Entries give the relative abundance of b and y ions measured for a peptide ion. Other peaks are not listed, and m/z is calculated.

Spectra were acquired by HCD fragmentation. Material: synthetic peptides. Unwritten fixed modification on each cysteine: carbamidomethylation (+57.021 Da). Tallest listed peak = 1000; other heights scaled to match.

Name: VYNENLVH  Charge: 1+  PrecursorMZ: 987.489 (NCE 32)
156.077/1000 = y1
255.145/615 = y2
263.139/206 = b2
368.229/267 = y3
377.182/327 = b3
482.272/261 = y4
506.225/255 = b4
620.267/567 = b5
725.358/134 = y6
733.352/875 = b6
832.420/143 = b7

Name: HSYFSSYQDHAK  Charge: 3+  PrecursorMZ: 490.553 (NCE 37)
147.113/359 = y1
178.108/38 = y3^2
218.150/297 = y2
225.098/1000 = b2
355.209/594 = y3
388.162/795 = b3
470.236/422 = y4
535.230/401 = b4
598.294/441 = y5
622.262/72 = b5
709.294/143 = b6
761.358/335 = y6
848.390/211 = y7
935.422/82 = y8

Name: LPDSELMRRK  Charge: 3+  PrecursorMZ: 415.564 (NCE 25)
147.113/29 = y1
211.144/19 = b2
303.214/3 = y2
326.171/3 = b3
352.223/11 = y5^2
413.203/2 = b4
416.745/4 = y6^2
460.261/134 = y7^2
517.774/284 = y8^2
566.301/1000 = y9^2

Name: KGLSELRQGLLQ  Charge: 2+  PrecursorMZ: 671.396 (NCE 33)
147.076/1000 = y1
186.124/50 = b2
260.160/305 = y2
299.208/77 = b3
386.240/18 = b4
485.277/59 = b9^2
515.282/38 = b5
541.819/215 = b10^2
598.362/267 = b11^2
607.349/24 = y11^2
714.426/63 = y6
784.468/40 = b7
827.510/96 = y7
912.526/12 = b8
956.552/52 = y8
969.548/22 = b9
1043.584/177 = y9
1156.668/65 = y10
1195.716/93 = b11
1213.690/201 = y11

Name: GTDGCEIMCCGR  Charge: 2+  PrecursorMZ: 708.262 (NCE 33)
159.076/158 = b2
175.119/360 = y1
232.140/138 = y2
392.171/157 = y3
552.202/527 = y4
683.242/1000 = y5
796.326/609 = y6
925.369/504 = y7
1085.400/170 = y8
1142.421/247 = y9
1257.448/105 = y10

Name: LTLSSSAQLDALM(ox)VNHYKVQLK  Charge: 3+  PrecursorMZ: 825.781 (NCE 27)
147.113/60 = y1
215.139/411 = b2
244.166/71 = y4^2
388.255/62 = y3
730.408/150 = y12^2
787.922/224 = y13^2
788.415/199 = b8
844.464/260 = y14^2
908.493/337 = y15^2
944.011/381 = y16^2
987.527/474 = y17^2
1029.584/74 = y8
1031.043/699 = y18^2
1074.560/1000 = y19^2
1128.652/78 = y9
1131.102/532 = y20^2
1181.625/103 = y21^2
1574.836/87 = y13